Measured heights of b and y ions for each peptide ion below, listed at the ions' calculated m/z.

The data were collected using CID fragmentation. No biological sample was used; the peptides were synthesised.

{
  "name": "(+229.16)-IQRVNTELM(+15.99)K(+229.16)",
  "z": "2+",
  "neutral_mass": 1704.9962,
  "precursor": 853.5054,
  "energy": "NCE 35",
  "msms": {"343.254": [71, "b(1)+"], "376.276": [571, "y(1)+"], "471.313": [71, "b(2)+"], "523.311": [107, "y(2)+"], "535.811": [36, "b(7)++"], "592.353": [71, "b(8)++"], "618.353": [107, "y(8)++"], "627.414": [214, "b(3)+"], "636.395": [500, "y(3)+"], "665.871": [178, "b(9)++"], "682.382": [357, "y(9)++"], "726.482": [178, "b(4)+"], "765.438": [285, "y(4)+"], "840.525": [107, "b(5)+"], "866.485": [107, "y(5)+"], "941.573": [107, "b(6)+"], "980.528": [143, "y(6)+"], "1070.616": [999, "b(7)+"], "1079.597": [143, "y(7)+"], "1183.700": [428, "b(8)+"], "1330.735": [285, "b(9)+"], "1363.756": [71, "y(9)+"]}
}

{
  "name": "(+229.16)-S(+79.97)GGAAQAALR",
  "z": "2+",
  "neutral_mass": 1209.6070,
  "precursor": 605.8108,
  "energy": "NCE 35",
  "msms": {"175.119": [100, "y(1)+"], "288.203": [70, "y(2)+"], "315.190": [30, "y(6)++"], "359.240": [70, "y(3)+"], "397.169": [370, "b(1)+"], "430.277": [190, "y(4)+"], "454.190": [50, "b(2)+"], "511.211": [290, "b(3)+"], "558.336": [599, "y(5)+"], "582.249": [350, "b(4)+"], "629.373": [260, "y(6)+"], "653.286": [170, "b(5)+"], "700.410": [140, "y(7)+"], "757.432": [170, "y(8)+"], "781.344": [250, "b(6)+"], "814.453": [999, "y(9)+"], "852.381": [160, "b(7)+"], "923.419": [160, "b(8)+"], "1036.503": [210, "b(9)+"]}
}

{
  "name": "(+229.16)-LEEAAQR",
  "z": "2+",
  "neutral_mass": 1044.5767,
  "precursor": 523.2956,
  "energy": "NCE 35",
  "msms": {"175.119": [330, "y(1)+"], "223.130": [10, "y(4)++"], "303.178": [40, "y(2)+"], "343.254": [250, "b(1)+"], "374.215": [50, "y(3)+"], "445.252": [929, "y(4)+"], "472.297": [559, "b(2)+"], "574.294": [470, "y(5)+"], "601.339": [999, "b(3)+"], "672.377": [779, "b(4)+"], "703.337": [480, "y(6)+"], "743.414": [859, "b(5)+"], "871.472": [679, "b(6)+"]}
}

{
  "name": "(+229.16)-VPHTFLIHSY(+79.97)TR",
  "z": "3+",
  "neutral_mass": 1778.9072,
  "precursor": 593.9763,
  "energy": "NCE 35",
  "msms": {"175.119": [30, "y(1)+"], "276.167": [20, "y(2)+"], "282.179": [100, "b(3)++"], "329.239": [160, "b(1)+"], "332.703": [360, "b(4)++"], "372.147": [420, "y(5)++"], "406.237": [609, "b(5)++"], "426.291": [40, "b(2)+"], "428.689": [150, "y(6)++"], "462.779": [739, "b(6)++"], "485.231": [110, "y(7)++"], "519.196": [470, "y(3)+"], "558.766": [210, "y(8)++"], "563.350": [260, "b(3)+"], "587.850": [529, "b(8)++"], "606.228": [609, "y(4)+"], "609.289": [120, "y(9)++"], "631.366": [50, "b(9)++"], "664.398": [70, "b(4)+"], "677.819": [20, "y(10)++"], "726.345": [250, "y(11)++"], "743.287": [999, "y(5)+"], "752.881": [40, "b(10)++"], "803.405": [110, "b(11)++"], "811.466": [130, "b(5)+"], "856.371": [410, "y(6)+"], "924.550": [110, "b(6)+"], "969.455": [170, "y(7)+"], "1037.635": [250, "b(7)+"], "1116.524": [60, "y(8)+"], "1217.571": [20, "y(9)+"]}
}

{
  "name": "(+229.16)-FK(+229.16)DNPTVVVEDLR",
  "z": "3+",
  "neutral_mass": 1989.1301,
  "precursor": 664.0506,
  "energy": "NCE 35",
  "msms": {"288.203": [300, "y(2)+"], "403.230": [10, "y(3)+"], "425.265": [300, "b(3)++"], "482.287": [80, "b(4)++"], "581.337": [70, "b(6)++"], "631.341": [110, "y(5)+"], "680.405": [120, "b(8)++"], "730.409": [100, "y(6)+"], "794.461": [40, "b(10)++"], "829.478": [20, "y(7)+"], "849.523": [50, "b(3)+"], "851.974": [999, "b(11)++"], "908.516": [20, "b(12)++"], "963.566": [10, "b(4)+"], "1027.578": [30, "y(9)+"], "1141.621": [70, "y(10)+"]}
}

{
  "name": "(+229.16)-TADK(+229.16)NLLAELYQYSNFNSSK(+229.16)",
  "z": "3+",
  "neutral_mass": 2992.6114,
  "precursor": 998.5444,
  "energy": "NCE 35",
  "msms": {"331.218": [16, "b(1)+"], "376.276": [78, "y(1)+"], "402.255": [16, "b(2)+"], "463.308": [125, "y(2)+"], "494.795": [78, "b(5)++"], "517.282": [312, "b(3)+"], "550.340": [203, "y(3)+"], "551.337": [312, "b(6)++"], "607.879": [468, "b(7)++"], "643.398": [328, "b(8)++"], "652.328": [16, "y(9)++"], "664.383": [406, "y(4)+"], "707.919": [999, "b(9)++"], "764.461": [952, "b(10)++"], "811.451": [343, "y(5)+"], "845.993": [609, "b(11)++"], "854.923": [359, "y(12)++"], "874.540": [31, "b(4)+"], "910.022": [983, "b(12)++"], "925.494": [375, "y(6)+"], "946.983": [31, "y(14)++"], "1012.526": [812, "y(7)+"], "1035.070": [375, "b(14)++"], "1092.091": [515, "b(15)++"], "1101.667": [78, "b(6)+"], "1165.625": [484, "b(16)++"], "1175.589": [702, "y(8)+"], "1214.751": [172, "b(7)+"], "1222.647": [312, "b(17)++"], "1239.176": [375, "y(17)++"], "1266.163": [140, "b(18)++"], "1285.788": [140, "b(8)+"], "1296.689": [31, "y(18)++"], "1303.648": [359, "y(9)+"], "1309.679": [94, "b(19)++"], "1414.831": [125, "b(9)+"], "1466.711": [281, "y(10)+"], "1527.915": [125, "b(10)+"], "1579.795": [78, "y(11)+"], "1690.978": [78, "b(11)+"], "1708.838": [47, "y(12)+"], "1779.875": [31, "y(13)+"], "1819.037": [31, "b(12)+"]}
}

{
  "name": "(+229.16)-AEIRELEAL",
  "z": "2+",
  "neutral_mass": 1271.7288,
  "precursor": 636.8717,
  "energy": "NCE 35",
  "msms": {"203.139": [10, "y(2)+"], "301.207": [60, "b(1)+"], "350.221": [80, "b(4)++"], "414.742": [150, "b(5)++"], "430.250": [360, "b(2)+"], "471.285": [170, "b(6)++"], "535.806": [999, "b(7)++"], "543.334": [60, "b(3)+"], "571.324": [450, "b(8)++"], "699.435": [20, "b(4)+"], "730.409": [50, "y(6)+"], "828.478": [10, "b(5)+"], "843.493": [440, "y(7)+"], "941.562": [20, "b(6)+"], "972.536": [80, "y(8)+"], "1070.604": [30, "b(7)+"], "1141.641": [20, "b(8)+"]}
}

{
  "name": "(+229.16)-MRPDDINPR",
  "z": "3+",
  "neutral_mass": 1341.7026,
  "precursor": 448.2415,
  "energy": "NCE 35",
  "msms": {"175.119": [40, "y(1)+"], "259.160": [120, "b(2)++"], "272.172": [120, "y(2)+"], "361.211": [30, "b(1)+"], "365.199": [989, "b(4)++"], "386.215": [200, "y(3)+"], "413.706": [110, "y(7)++"], "422.713": [999, "b(5)++"], "479.255": [60, "b(6)++"], "499.299": [490, "y(4)+"], "517.312": [20, "b(2)+"], "536.276": [579, "b(7)++"], "584.803": [90, "b(8)++"], "614.365": [410, "b(3)+"], "729.353": [20, "y(6)+"], "826.405": [50, "y(7)+"]}
}

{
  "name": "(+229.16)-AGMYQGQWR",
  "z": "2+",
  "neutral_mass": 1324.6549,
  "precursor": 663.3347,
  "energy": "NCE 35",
  "msms": {"273.643": [120, "y(4)++"], "301.207": [250, "b(1)+"], "358.229": [240, "b(2)+"], "361.198": [70, "y(2)+"], "419.204": [50, "y(6)++"], "484.724": [10, "y(7)++"], "489.269": [599, "b(3)+"], "513.235": [40, "y(8)++"], "546.278": [230, "y(4)+"], "652.333": [350, "b(4)+"], "674.337": [130, "y(5)+"], "780.391": [669, "b(5)+"], "837.413": [659, "b(6)+"], "965.471": [999, "b(7)+"], "968.441": [150, "y(7)+"], "1025.462": [689, "y(8)+"], "1151.551": [290, "b(8)+"]}
}

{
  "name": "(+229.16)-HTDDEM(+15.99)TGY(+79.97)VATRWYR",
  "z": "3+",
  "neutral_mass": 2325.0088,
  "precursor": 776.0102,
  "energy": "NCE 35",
  "msms": {"262.634": [20, "y(3)++"], "338.182": [120, "y(2)+"], "340.685": [100, "y(4)++"], "349.669": [40, "b(4)++"], "367.229": [70, "b(1)+"], "391.209": [170, "y(5)++"], "414.190": [250, "b(5)++"], "426.727": [370, "y(6)++"], "468.277": [70, "b(2)+"], "476.262": [330, "y(7)++"], "487.708": [70, "b(6)++"], "524.262": [450, "y(3)+"], "566.743": [30, "b(8)++"], "583.304": [699, "b(3)+"], "597.776": [40, "y(8)++"], "626.287": [290, "y(9)++"], "676.811": [240, "y(10)++"], "680.363": [190, "y(4)+"], "688.257": [130, "b(9)++"], "698.331": [999, "b(4)+"], "737.792": [689, "b(10)++"], "750.329": [989, "y(11)++"], "781.410": [60, "y(5)+"], "814.850": [290, "y(12)++"], "823.834": [100, "b(12)++"], "827.373": [200, "b(5)+"], "852.448": [120, "y(6)+"], "872.363": [589, "y(13)++"], "901.885": [340, "b(13)++"], "929.877": [20, "y(14)++"], "951.516": [50, "y(7)+"], "974.409": [40, "b(6)+"], "980.401": [230, "y(15)++"], "994.924": [80, "b(14)++"], "1075.456": [50, "b(7)+"], "1076.456": [390, "b(15)++"], "1194.546": [80, "y(8)+"], "1251.567": [90, "y(9)+"], "1352.615": [40, "y(10)+"], "1375.507": [50, "b(9)+"], "1474.576": [20, "b(10)+"], "1545.613": [20, "b(11)+"], "1646.661": [10, "b(12)+"]}
}

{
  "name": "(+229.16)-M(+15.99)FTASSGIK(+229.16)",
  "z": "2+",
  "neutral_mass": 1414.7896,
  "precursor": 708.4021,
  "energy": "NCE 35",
  "msms": {"317.210": [10, "y(4)++"], "360.726": [60, "y(5)++"], "376.276": [879, "y(1)+"], "377.206": [380, "b(1)+"], "446.769": [40, "y(7)++"], "489.360": [190, "y(2)+"], "524.274": [220, "b(2)+"], "546.381": [420, "y(3)+"], "625.322": [220, "b(3)+"], "633.413": [500, "y(4)+"], "696.359": [310, "b(4)+"], "720.445": [619, "y(5)+"], "783.391": [190, "b(5)+"], "791.482": [689, "y(6)+"], "870.423": [130, "b(6)+"], "892.530": [579, "y(7)+"], "927.444": [190, "b(7)+"], "1039.599": [999, "y(8)+"], "1040.528": [659, "b(8)+"]}
}

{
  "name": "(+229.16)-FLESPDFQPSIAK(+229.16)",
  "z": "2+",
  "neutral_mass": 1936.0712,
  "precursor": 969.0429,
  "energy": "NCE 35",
  "msms": {"376.276": [180, "y(1)+"], "377.239": [210, "b(1)+"], "447.313": [230, "y(2)+"], "490.323": [230, "b(2)+"], "560.397": [70, "y(3)+"], "619.365": [689, "b(3)+"], "647.429": [50, "y(4)+"], "706.397": [569, "b(4)+"], "744.482": [999, "y(5)+"], "872.540": [100, "y(6)+"], "918.477": [769, "b(6)+"], "1019.609": [629, "y(7)+"], "1065.545": [180, "b(7)+"], "1134.636": [60, "y(8)+"], "1193.604": [689, "b(8)+"], "1231.688": [659, "y(9)+"], "1318.720": [470, "y(10)+"], "1377.689": [50, "b(10)+"], "1447.763": [170, "y(11)+"], "1490.773": [100, "b(11)+"], "1560.847": [140, "y(12)+"], "1561.810": [210, "b(12)+"]}
}